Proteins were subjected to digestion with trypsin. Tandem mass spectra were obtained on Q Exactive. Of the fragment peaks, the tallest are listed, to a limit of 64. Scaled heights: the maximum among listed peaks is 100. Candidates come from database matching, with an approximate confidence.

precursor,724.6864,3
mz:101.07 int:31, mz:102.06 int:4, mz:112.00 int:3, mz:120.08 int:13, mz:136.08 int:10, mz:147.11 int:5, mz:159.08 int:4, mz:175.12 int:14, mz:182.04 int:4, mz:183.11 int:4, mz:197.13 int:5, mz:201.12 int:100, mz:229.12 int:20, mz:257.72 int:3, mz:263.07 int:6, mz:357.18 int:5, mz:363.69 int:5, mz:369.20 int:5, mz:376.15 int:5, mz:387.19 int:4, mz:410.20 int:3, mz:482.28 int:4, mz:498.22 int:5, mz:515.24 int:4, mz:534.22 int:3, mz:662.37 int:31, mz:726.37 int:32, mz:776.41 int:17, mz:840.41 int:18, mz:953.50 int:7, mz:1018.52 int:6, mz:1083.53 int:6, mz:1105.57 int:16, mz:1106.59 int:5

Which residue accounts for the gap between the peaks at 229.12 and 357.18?
The observed gap, 128.06, agrees with the residue mass of glutamine (Q), 128.06.

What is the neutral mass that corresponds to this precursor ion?
The expression (m/z − 1.00728) × 3 evaluates to 2171.037 Da.

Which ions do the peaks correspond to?
201.12 a2, 726.37 y6, 662.37 y6-CH4SO, 101.07 immonium Q, 229.12 b2, 840.41 y7, 776.41 y7-CH4SO, 1105.57 y10-CH4SO, 175.12 y1, 953.50 y8, 263.07 DM(+15.99) internal, 363.69 y6²⁺, 376.15 IDM(+15.99) internal, 498.22 b5-NH3, 369.20 y3, 357.18 b3, 102.06 immonium E, 159.08 SA internal, 387.19 SAID internal, 515.24 b5, 482.28 y4

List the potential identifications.
DLQSAIDM(+15.99)LSEINPM(+15.99)LGHR (firm)

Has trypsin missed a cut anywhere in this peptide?
No site was missed.

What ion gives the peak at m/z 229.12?
The ion b2 gives the peak at m/z 229.12; it corresponds to the first 2 residues (DL), charge 1+.

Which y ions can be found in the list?
y1, y3, y4, y6, y7 and y8.

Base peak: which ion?
At m/z 201.12 the ion is a2, which denotes the first 2 residues (DL), charge 1+, minus CO.